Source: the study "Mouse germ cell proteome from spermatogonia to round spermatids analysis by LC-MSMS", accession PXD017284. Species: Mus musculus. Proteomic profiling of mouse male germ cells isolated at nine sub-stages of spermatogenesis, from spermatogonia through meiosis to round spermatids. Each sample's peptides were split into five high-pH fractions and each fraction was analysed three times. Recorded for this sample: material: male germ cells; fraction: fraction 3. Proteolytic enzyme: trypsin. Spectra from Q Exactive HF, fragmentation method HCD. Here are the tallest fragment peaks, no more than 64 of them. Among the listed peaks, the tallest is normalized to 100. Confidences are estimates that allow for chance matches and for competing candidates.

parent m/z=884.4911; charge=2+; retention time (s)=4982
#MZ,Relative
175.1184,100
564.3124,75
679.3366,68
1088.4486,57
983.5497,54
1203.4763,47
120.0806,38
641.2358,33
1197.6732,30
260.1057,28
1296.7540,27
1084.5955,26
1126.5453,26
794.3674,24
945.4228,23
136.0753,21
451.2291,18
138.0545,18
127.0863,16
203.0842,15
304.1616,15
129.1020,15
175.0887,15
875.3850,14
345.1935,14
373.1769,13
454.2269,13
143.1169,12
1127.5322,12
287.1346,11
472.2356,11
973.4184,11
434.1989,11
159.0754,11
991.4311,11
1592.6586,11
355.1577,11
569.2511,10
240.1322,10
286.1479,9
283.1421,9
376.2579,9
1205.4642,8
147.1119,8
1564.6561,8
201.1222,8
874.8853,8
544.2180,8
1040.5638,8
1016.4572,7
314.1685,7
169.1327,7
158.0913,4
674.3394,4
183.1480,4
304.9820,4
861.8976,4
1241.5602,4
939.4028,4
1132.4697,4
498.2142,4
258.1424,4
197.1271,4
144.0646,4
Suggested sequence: GTVDVVLTPLVAEALDR (near certain)
Calculated monoisotopic mass: 1766.9778 Da
Mass error: -5.7 ppm
Intensity explained: 29%
Bond coverage: 9 of 16
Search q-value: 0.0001
Protein: Bridge-like lipid transfer protein family member 1 (Bltp1, A2AAE1)
Residues: 1623-1639
Order taken from the database: G1-T2, P9-V11, A12-D16
What each peak is: y1-NH3 = 158.0913, b2 = 159.0754, y1 = 175.1184, b3-H2O = 240.1322, b3 = 258.1424, int(VDV) = 314.1685, b4-H2O = 355.1577, b4 = 373.1769, b5-H2O = 454.2269, b5 = 472.2356, y6 = 674.3394, y9 = 983.5497, y10 = 1084.5955, y11 = 1197.6732, y12 = 1296.7540